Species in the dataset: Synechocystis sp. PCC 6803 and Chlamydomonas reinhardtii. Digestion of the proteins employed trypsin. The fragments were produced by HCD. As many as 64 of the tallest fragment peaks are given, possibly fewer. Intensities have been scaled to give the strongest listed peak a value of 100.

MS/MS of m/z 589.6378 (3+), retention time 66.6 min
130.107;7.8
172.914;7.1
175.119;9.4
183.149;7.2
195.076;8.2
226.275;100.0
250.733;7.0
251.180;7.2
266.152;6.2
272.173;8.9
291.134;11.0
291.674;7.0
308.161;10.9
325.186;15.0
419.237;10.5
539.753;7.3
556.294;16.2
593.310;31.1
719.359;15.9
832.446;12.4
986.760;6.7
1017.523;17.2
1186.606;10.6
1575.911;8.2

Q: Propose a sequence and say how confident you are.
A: NPIAGEPAGQIYHFPR
ID confidence: 0.99

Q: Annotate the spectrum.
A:
- 175.119: y1
- 195.076: b2-NH3
- 272.173: y2
- 308.161: b3-NH3
- 325.186: b3
- 419.237: y3
- 556.294: y4
- 593.310: y10^2+
- 719.359: y5
- 832.446: y6
- 1017.523: y8

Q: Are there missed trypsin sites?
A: The peptide contains none.

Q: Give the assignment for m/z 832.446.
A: The peak at m/z 832.446 is the ion y6, which here means the last 6 residues (IYHFPR), charge 1+.

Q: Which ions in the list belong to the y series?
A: y1, y2, y3, y4, y5, y6, y8 and y10.